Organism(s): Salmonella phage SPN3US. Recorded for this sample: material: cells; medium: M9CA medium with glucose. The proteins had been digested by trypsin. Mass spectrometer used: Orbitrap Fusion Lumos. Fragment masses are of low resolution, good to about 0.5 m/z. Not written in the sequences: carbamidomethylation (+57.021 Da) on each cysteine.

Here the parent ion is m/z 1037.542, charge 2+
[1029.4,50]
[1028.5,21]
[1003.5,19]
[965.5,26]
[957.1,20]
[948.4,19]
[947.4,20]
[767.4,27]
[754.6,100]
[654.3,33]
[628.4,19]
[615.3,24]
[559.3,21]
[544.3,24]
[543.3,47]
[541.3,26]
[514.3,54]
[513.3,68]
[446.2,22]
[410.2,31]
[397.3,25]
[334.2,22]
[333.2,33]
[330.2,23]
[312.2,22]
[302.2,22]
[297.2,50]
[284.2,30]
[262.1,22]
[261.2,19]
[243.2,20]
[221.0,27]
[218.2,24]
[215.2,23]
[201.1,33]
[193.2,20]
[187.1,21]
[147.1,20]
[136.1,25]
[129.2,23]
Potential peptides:
  DVSLEAFNAVASELDPVVAK: 0.99
Mods: none | Chemical formula: C92H148N22O32 | Calculated monoisotopic mass: 2073.0630 Da | Explained intensity: 32% | Cleavages seen: 9 of 19 | Precursor neutral mass: 2073.069 Da
Peak assignments: 147.1: y1, 218.2: y2, 513.3: y5, 628.4: y6, 215.2: b2, 302.2: b3, 544.3: b5, 615.3: b6, 947.4: b9, 129.2: y1-18, 201.1: y2-17, 284.2: b3-18, 397.3: b4-18, 187.1: a2